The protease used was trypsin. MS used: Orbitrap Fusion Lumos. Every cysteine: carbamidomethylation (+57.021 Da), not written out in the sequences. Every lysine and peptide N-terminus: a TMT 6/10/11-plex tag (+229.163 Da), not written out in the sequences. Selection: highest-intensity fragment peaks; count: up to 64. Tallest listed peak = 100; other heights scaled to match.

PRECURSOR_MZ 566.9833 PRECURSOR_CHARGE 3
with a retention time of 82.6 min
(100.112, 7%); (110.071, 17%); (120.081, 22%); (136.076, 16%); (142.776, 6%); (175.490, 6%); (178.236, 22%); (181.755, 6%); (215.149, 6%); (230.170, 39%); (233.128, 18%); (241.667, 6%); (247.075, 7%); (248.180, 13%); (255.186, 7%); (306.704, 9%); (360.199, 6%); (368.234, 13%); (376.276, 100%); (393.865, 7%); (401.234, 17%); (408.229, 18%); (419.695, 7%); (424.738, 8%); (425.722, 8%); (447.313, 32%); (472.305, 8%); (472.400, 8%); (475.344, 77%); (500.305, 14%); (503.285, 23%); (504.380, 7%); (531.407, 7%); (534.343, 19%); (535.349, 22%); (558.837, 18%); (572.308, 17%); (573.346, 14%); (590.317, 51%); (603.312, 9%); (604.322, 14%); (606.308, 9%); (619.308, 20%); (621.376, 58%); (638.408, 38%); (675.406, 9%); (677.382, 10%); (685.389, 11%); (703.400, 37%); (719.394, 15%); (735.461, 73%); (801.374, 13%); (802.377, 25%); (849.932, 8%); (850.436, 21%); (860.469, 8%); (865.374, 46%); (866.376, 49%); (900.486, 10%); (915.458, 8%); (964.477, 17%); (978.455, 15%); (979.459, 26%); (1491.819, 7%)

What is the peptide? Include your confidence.
MAASIM[+15.9949]NPYVK
Match confidence: high

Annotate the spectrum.
136.076: immonium Y | 230.170: tag ion | 368.234: y4(2+) | 376.276: y1 | 475.344: y2 | 503.285: b3 | 572.308: b4-H2O | 590.317: b4 | 621.376: y3-NH3 | 638.408: y3 | 675.406: a5 | 685.389: b5-H2O | 703.400: b5 | 735.461: y4 | 850.436: b6 | 900.486: b7-CH4SO | 964.477: b7

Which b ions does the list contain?
b3, b4, b5, b6 and b7.

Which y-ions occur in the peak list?
y1, y2, y3 and y4.

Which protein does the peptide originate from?
ATP synthase peripheral stalk subunit OSCP, mitochondrial (ATP5PO, A0ABI7YNG7), residues 74 to 84.

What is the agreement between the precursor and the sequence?
Compared with the calculated m/z (566.9823), the error amounts to +1.8 ppm.